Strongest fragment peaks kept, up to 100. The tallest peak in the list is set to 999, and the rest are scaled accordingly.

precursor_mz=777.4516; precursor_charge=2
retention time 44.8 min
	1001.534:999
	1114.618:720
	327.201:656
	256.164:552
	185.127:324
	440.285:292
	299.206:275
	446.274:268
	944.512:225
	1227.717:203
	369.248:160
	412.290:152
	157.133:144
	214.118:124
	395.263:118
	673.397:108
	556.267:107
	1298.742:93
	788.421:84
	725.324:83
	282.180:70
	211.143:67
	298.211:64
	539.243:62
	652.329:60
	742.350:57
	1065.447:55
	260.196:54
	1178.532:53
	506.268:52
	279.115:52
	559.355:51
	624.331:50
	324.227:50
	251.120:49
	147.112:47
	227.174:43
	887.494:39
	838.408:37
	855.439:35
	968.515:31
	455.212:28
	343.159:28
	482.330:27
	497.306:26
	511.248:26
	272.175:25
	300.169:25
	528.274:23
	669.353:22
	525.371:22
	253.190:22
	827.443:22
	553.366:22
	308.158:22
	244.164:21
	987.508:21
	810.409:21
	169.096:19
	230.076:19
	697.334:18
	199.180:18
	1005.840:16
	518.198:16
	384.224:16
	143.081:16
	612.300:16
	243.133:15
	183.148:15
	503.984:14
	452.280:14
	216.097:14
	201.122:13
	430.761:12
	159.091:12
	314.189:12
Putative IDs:
1. LAAAILGGVDNIWIK 90%
Modified residues: none
Chemical formula: C73H120N18O19
Calculated monoisotopic mass: 1552.8977 Da
Error: -5.8 ppm
Cleavages seen: 13 of 14
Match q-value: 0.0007
Order not shown by the fragments: L1-A2
Peak identities: AA internal (143.081) | y(1) (147.112) | a(2) (157.133) | immonium W (159.091) | b(2) (185.127) | IL-28 internal (199.180) | AAA internal (214.118) | IL internal (227.174) | DN internal (230.076) | b(3) (256.164) | y(2) (260.196) | IW-28 internal (272.175) | AIL internal (298.211) | a(4) (299.206) | IW internal (300.169) | b(4) (327.201) | DNI internal (343.159) | AAIL internal (369.248) | a(5) (412.290) | b(5) (440.285) | y(3) (446.274) | a(6) (525.371) | b(6) (553.366) | y(4) (559.355) | y(5) (673.397) | y(6) (788.421) | y(7) (887.494) | y(8) (944.512) | y(9) (1001.534) | y(10) (1114.618) | y(12) (1298.742)

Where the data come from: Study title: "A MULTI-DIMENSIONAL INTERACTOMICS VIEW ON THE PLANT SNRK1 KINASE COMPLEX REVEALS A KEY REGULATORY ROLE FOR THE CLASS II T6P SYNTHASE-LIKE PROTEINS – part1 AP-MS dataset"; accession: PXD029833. Sample: Arabidopsis thaliana. The study maps the protein interaction landscape of the plant SnRK1 kinase complex in Arabidopsis. This part holds affinity purification–mass spectrometry runs of GSrhino-tagged SnRK1 subunits and interactors, expressed in cell cultures or seedlings, with some experiments using DSP cross-linking or digitonin. Protease: trypsin.